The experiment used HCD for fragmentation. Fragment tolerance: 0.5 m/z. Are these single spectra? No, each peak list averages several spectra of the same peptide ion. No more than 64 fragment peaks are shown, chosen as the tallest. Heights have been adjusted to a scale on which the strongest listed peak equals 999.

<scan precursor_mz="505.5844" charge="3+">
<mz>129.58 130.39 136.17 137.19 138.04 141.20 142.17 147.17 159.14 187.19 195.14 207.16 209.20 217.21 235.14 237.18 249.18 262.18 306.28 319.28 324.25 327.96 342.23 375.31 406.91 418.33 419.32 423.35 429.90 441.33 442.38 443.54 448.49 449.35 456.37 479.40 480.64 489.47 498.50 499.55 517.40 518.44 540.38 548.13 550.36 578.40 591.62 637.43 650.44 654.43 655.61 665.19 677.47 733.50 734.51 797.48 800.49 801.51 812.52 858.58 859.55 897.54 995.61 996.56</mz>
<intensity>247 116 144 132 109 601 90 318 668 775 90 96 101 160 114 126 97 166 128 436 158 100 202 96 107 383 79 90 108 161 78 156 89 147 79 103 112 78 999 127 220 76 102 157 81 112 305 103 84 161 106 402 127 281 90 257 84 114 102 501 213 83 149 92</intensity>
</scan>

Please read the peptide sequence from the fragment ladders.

In neutral form, the 3+ precursor at m/z 505.5844 has a mass of 1513.731 Da.

Reading the y ions from the C-terminus, with water plus a proton (19.018) as the start:
y1 147.17: +128.15 = K/Q
y2 262.18: +115.01 = D
y3 319.28: +57.10 = G
y4 418.33: +99.05 = V
y5 517.40: +99.07 = V
y6 654.43: +137.03 = H
y7 801.51: +147.08 = F
y8 858.58: +57.07 = G
y9 995.61: +137.03 = H
Remaining mass between the last y ion and MH+: 519.13 = a stretch of undetermined residues

These steps get as far as [519.13 Da]HGFHVVGD(K/Q), leaving the gaps open.

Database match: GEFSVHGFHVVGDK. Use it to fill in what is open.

GEFSV weighs 519.233, for the gap of 519.13.
Total: 1513.731 Da calculated, 1513.731 Da from the precursor.

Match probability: 0.99
Ion assignments: 147.17 -> y1; 159.14 -> a2; 187.19 -> b2; 262.18 -> y2; 306.28 -> a3; 319.28 -> y3; 418.33 -> y4; 419.32 -> y4 isotope; 429.90 -> y8++; 489.47 -> y9-H2O++; 498.50 -> y9++; 517.40 -> y5; 518.44 -> y5 isotope; 540.38 -> b10-H2O++; 548.13 -> y10++; 591.62 -> y11++; 637.43 -> y6-NH3; 654.43 -> y6; 665.19 -> y12++; 801.51 -> y7; 858.58 -> y8; 859.55 -> y8 isotope; 995.61 -> y9; 996.56 -> y9 isotope